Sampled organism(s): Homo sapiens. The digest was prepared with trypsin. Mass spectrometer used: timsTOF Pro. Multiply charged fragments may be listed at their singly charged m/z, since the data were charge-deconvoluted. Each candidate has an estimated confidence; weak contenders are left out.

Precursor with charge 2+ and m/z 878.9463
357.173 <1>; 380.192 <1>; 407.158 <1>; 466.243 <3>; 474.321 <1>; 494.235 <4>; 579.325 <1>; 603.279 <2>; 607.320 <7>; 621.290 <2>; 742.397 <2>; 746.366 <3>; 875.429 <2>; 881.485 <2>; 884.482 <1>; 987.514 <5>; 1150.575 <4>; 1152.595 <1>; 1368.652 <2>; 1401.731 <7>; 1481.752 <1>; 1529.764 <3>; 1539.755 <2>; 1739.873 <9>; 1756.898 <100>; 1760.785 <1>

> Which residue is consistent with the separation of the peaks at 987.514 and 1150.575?
The peaks are 163.061 apart, matching tyrosine (Y) with residue mass 163.063.

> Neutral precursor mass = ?
Neutral mass = 2 × (m/z − 1.00728) = 1755.878 Da.

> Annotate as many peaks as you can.
y(6) at 746.366; y(8) at 987.514; y(9) at 1150.575; y(12) at 1529.764; b(3) at 357.173; b(4) at 494.235; b(5) at 607.320; b(11) at 1368.652; b(12) at 1481.752; a(4) at 466.243; a(5) at 579.325; parent at 1756.898

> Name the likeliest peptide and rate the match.
NLEHLYLQNNEIEK
How sure: 99%

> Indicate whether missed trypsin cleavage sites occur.
None.

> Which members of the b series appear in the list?
b3, b4, b5, b11 and b12.